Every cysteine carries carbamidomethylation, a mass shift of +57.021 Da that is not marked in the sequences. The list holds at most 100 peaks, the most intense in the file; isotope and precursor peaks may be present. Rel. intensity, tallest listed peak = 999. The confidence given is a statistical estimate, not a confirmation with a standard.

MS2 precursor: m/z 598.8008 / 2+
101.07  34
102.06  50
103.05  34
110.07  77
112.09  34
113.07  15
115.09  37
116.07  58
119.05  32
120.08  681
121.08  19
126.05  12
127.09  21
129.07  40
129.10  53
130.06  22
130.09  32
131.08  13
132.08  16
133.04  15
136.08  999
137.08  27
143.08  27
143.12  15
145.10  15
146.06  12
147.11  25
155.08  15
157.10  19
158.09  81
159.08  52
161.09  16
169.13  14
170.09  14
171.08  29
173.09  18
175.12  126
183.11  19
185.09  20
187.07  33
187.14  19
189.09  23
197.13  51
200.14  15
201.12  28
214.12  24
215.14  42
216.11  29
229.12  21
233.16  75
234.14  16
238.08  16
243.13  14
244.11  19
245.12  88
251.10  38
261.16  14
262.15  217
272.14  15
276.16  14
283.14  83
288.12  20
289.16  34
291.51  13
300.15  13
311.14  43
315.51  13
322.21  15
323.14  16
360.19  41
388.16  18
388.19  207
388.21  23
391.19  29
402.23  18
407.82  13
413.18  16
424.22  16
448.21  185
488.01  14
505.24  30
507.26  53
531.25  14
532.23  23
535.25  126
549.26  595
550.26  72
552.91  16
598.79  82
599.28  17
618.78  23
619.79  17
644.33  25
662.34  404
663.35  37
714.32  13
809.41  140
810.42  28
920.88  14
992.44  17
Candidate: [-17.0265]-QIYFITGESR, 99%
PTMs: cyclisation to pyroglutamate on the N-terminus; Elemental formula: C55H81N13O17; Mass error: -0.2 ppm; Matched intensity: 77%; Backbone bonds with an ion: 7 of 9; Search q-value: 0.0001; Protein's organism: Brugia malayi; Neutral mass: 1195.587 Da
Assignments: 136.08 immonium Y; 120.08 immonium F; 549.26 y5; 662.34 y6; 262.15 y2; 388.19 b3; 448.21 y4; 809.41 y7; 535.25 b4; 175.12 y1; 245.12 y2-NH3; 283.14 internal-YF-CO; 158.09 y1-NH3; 233.16 internal-FI-CO; 550.26 y5 isotope; 507.26 a4; 159.08 internal-TG; 197.13 a2; 102.06 immonium E; 311.14 internal-YF; 215.14 internal-IT; 360.19 a3; 663.35 y6 isotope; 112.09 immonium R-NH3; 101.07 immonium Q; 187.07 internal-GE; 391.19 y3; 810.42 y7 isotope; 137.08 immonium Y isotope; 644.33 y6-H2O; 532.23 y5-NH3; 288.12 internal-TGE; 121.08 immonium F isotope; 187.14 internal-IT-CO; 424.22 internal-IYF; 261.16 internal-FI; 531.25 y5-H2O; 131.08 internal-TG-CO

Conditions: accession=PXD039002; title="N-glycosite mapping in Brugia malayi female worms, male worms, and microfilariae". Species of origin: Brugia malayi. Recorded for this sample: material: whole worms; time: adult male; treatment: PNGase F deglycosylation in 18O water; extract: total tryptic peptides (no enrichment). Enzyme: trypsin. MS instrument: Q Exactive.